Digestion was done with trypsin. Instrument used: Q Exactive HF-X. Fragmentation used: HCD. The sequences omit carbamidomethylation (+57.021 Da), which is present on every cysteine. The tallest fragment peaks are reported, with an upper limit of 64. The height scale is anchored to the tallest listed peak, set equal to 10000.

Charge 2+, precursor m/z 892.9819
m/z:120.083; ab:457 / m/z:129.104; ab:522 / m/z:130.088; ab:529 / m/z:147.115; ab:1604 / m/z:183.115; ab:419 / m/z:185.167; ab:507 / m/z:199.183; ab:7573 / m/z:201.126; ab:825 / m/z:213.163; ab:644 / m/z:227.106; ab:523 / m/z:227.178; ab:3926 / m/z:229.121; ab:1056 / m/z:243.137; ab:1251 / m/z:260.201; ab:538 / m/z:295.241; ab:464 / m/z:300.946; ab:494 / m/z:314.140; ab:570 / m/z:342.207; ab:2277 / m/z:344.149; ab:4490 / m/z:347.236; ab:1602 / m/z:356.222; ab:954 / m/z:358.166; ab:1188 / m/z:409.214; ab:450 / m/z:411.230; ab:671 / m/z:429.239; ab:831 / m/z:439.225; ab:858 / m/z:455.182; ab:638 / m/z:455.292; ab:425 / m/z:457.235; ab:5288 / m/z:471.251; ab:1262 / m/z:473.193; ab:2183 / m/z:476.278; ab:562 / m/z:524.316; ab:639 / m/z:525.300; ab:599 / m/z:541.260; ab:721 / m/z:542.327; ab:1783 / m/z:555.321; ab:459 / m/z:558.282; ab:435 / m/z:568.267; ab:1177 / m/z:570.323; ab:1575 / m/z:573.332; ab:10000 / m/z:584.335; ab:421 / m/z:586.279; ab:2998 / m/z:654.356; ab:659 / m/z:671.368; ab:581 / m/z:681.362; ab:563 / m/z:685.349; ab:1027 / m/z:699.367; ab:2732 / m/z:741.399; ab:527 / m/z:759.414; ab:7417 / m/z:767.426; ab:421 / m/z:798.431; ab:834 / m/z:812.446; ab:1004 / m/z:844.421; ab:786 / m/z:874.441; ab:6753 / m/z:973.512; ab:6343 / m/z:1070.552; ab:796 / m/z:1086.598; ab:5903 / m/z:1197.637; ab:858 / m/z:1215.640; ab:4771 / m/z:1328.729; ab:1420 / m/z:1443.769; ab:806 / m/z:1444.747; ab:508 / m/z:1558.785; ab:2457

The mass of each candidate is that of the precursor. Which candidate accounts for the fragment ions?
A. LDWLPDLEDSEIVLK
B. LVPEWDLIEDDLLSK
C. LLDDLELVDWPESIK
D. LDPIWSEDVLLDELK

C (LLDDLELVDWPESIK). Tally of matched b and y ions: 3 for A, 2 for B, 17 for C and 3 for D.

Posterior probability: 99%
Peak labels: 129.104: y1-H2O; 130.088: y1-NH3; 147.115: y1; 183.115: internal SI-H2O; 185.167: internal LV-CO; 199.183: a2; 201.126: internal SI; 213.163: internal LV; 227.106: internal PE; 227.178: b2; 229.121: internal LD; 243.137: internal LE; 260.201: y2; 314.140: internal PES; 342.207: b3; 344.149: internal LDD; 347.236: y3; 356.222: internal LEL; 358.166: internal DLE; 429.239: a4; 439.225: b4-H2O; 455.292: internal LELV; 457.235: b4; 471.251: internal DLEL; 473.193: internal DDLE; 476.278: y4; 542.327: a5; 555.321: y5-H2O; 570.323: b5; 573.332: y5; 671.368: a6; 699.367: b6; 741.399: y6-H2O; 759.414: y6; 812.446: b7; 874.441: y7; 973.512: y8; 1086.598: y9; 1197.637: y10-H2O; 1215.640: y10; 1328.729: y11; 1558.785: y13